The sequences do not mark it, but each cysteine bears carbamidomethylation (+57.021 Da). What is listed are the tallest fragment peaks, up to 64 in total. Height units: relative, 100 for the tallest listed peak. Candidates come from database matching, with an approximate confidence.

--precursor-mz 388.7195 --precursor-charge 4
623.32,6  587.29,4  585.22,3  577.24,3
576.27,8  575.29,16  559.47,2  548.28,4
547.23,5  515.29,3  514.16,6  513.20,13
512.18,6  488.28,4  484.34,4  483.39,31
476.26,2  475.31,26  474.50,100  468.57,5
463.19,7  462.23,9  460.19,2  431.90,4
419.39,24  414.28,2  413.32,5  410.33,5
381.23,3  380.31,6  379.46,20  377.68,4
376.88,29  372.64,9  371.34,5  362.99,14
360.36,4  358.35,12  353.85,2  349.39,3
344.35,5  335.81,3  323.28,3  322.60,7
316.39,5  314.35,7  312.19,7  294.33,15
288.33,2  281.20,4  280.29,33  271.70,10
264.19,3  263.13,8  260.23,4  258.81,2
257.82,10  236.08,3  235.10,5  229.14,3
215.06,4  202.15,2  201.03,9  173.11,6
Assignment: MKDVLQITPHEIK
Certainty: 0.99
Mods: none; Theoretical neutral mass: 1550.8490 Da; Error: -0.1 ppm; Share of listed intensity explained: 41%; Cleavages seen: 4 of 12; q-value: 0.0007; Neutral mass: 1550.849 Da; Order taken from the database: M1-L5, P9-K13
Assignments: [(280.29, "y7^3"), (294.33, "b5^2"), (358.35, "b6^2"), (362.99, "y6^2"), (419.39, "y7^2"), (474.50, "y12^3 or y8-H2O^2"), (483.39, "y8^2"), (587.29, "b5"), (623.32, "y5")]

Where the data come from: Organism: Magallana gigas. Gill mitochondria isolated; total proteins separated by 1D PAGE and in-gel trypsin digested (LTQ Orbitrap Classic), or phosphoproteins enriched with Pro-Q Diamond, short 1D PAGE cleanup, in-gel digestion, StageTips; C18 nanoLC, data-dependent CID MS/MS on LTQ Orbitrap Velos. Digest: trypsin. Fragmentation was done with CID. MS2 resolution: low (0.5 m/z tolerance).